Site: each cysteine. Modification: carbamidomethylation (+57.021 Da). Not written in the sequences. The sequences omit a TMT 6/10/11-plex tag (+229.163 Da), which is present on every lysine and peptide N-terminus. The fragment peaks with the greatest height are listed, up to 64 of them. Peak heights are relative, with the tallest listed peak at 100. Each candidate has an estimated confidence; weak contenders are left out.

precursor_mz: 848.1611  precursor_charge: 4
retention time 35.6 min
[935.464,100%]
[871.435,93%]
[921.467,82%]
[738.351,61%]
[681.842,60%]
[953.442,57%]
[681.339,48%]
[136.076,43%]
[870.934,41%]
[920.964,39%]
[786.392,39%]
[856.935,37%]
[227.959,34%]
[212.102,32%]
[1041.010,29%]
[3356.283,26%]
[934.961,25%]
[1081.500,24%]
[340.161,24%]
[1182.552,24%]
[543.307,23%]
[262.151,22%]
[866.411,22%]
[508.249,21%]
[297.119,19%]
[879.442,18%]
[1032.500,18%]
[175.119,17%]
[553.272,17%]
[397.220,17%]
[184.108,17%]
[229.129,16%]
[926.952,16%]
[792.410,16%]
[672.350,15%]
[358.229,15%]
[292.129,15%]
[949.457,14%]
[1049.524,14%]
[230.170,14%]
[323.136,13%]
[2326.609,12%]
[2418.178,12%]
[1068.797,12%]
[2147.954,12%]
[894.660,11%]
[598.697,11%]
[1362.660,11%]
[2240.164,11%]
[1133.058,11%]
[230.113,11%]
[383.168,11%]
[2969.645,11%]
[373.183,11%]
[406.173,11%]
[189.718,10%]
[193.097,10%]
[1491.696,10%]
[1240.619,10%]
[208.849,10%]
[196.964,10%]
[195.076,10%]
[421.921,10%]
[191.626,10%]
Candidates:
* QGQEGGYQQRPPGQQPNQTQSQGQYQSR (0.99)
Modifications: only the fixed ones; Molecular formula: C137[13C]4H218N47[15N]O50; Cleavages seen: 15 of 27; Protein match: Protein argonaute-2 (AGO2, Q9VUQ5); Taxon: Drosophila melanogaster; Order not shown by the fragments: G2-Q3, Q8-Q14, P16-Q18, G23-Q24, Y25-Q26
Assigned peaks:
| m/z | ion |
|---|---|
| 136.076 | immonium Y |
| 175.119 | y1 |
| 230.170 | tag ion |
| 262.151 | y2 |
| 340.161 | internal QPN |
| 358.229 | b1 |
| 373.183 | y3-NH3 |
| 406.173 | internal GGYQ |
| 508.249 | internal PPGQQ |
| 543.307 | b3 |
| 553.272 | y4 |
| 672.350 | b4 |
| 738.351 | y6 |
| 786.392 | b6 |
| 866.411 | y7 |
| 870.934 | b14++ |
| 921.467 | a7 |
| 934.961 | b15++ |
| 949.457 | b7 |
| 953.442 | y8 |
| 1081.500 | y9 |
| 1182.552 | y10 |
| 1491.696 | b25-H2O++ |

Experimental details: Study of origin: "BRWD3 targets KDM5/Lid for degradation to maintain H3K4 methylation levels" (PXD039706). The sample analysed here came from Drosophila melanogaster. The sample: material: embryos; time: 18-24 h after egg laying; extract: anti-HA immunoprecipitation; mixed conditions: BRWD3-HA IP and Oregon-R control IP, 3 replicates each. Peptides were generated by digestion with trypsin. Measured on Orbitrap Fusion (HCD).